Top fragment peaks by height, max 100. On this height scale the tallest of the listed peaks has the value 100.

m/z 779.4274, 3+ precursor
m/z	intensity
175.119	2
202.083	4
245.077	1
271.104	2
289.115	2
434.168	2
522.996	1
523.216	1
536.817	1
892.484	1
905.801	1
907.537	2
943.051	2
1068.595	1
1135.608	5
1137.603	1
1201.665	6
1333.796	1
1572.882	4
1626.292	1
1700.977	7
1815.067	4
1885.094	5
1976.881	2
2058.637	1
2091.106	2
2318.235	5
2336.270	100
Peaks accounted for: 175.119 = y1, 536.817 = y9²⁺, 1201.665 = y10, 1572.882 = y13, 1700.977 = y14, 907.537 = y15²⁺, 1885.094 = y16, 943.051 = y16²⁺, 202.083 = b2, 289.115 = b3, 523.216 = b5, 892.484 = b8, 1135.608 = b10, 271.104 = b3-H2O, 434.168 = b4-H2O, 2336.270 = p
Top hit: SNSYAIKKKDELERVAKSNR
P(correct): 99%
Competing matches: none in contention
Mods: none; Elemental formula: C99H170N32O33; Error: -0.2 ppm; Matched intensity: 87%; Cleavages seen: 10 of 19; From protein: Small ribosomal subunit protein uS7 (RPS5, P46782); Species: Homo sapiens; Measured neutral mass: 2335.260 Da

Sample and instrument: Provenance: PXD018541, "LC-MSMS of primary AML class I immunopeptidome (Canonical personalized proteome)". Material from Homo sapiens was analysed. About 98 million thawed leukemic blasts were snap-frozen. MHC class I peptides were immunopurified and analysed by label-free LC-MS/MS on a Q Exactive HF, mostly in two technical replicates per sample. Sample conditions: material: leukemic blasts; clinical group: acute myeloid leukemia; extract: MHC class I peptides. Keep in mind that nobody digested this sample with a protease before measuring it. Data were collected on Q Exactive HF.